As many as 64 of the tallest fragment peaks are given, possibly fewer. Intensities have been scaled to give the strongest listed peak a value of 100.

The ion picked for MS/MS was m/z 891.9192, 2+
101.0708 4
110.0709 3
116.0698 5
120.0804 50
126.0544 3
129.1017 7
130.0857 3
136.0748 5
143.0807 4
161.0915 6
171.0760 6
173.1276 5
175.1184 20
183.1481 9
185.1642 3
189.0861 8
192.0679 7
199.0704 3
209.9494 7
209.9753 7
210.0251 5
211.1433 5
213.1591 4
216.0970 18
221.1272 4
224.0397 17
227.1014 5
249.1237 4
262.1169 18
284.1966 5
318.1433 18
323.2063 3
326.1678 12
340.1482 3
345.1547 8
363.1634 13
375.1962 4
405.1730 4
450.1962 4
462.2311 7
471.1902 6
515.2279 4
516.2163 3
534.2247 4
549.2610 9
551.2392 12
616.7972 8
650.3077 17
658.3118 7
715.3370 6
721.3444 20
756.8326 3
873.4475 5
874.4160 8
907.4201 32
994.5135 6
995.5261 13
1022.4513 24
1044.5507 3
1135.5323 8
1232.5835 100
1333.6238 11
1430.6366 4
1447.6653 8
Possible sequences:
1. STFNTPIDWATSSAER (confidence 99%)
Precursor error: +1.0 ppm
Intensity explained: 74%
Bonds covered: 13 of 15
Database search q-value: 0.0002
Neutral mass: 1781.824 Da
Order not fixed by the main ion series: S1-T2, A14-E15
Assigned peaks:
101.0708 4 none
110.0709 3 none
116.0698 5 none
120.0804 50 F immonium
126.0544 3 none
129.1017 7 none
130.0857 3 none
136.0748 5 none
143.0807 4 none
161.0915 6 a2+
171.0760 6 b2-H2O+
173.1276 5 none
175.1184 20 y1+
183.1481 9 internal-PI-CO
185.1642 3 none
189.0861 8 b2+
192.0679 7 none
199.0704 3 none
209.9494 7 none
209.9753 7 none
210.0251 5 none
211.1433 5 internal-PI
213.1591 4 none
216.0970 18 internal-NT
221.1272 4 internal-TF-CO
224.0397 17 none
227.1014 5 none
249.1237 4 internal-TF
262.1169 18 internal-FN
284.1966 5 none
318.1433 18 b3-H2O+
323.2063 3 none
326.1678 12 internal-PID
340.1482 3 none
345.1547 8 internal-TFN-H2O
363.1634 13 internal-TFN
375.1962 4 y3+
405.1730 4 none
450.1962 4 b4+
462.2311 7 y4+
471.1902 6 none
515.2279 4 none
516.2163 3 none
534.2247 4 none
549.2610 9 y5+
551.2392 12 b5+
616.7972 8 y11++
650.3077 17 y6+
658.3118 7 y12-H2O++
715.3370 6 y13-H2O++
721.3444 20 y7+
756.8326 3 none
873.4475 5 none
874.4160 8 none
907.4201 32 y8+
994.5135 6 none
995.5261 13 none
1022.4513 24 y9+
1044.5507 3 none
1135.5323 8 y10+
1232.5835 100 y11+
1333.6238 11 y12+
1430.6366 4 y13-NH3+
1447.6653 8 y13+

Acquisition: Peptides were produced with trypsin as the protease. The spectra were recorded on Q Exactive HF.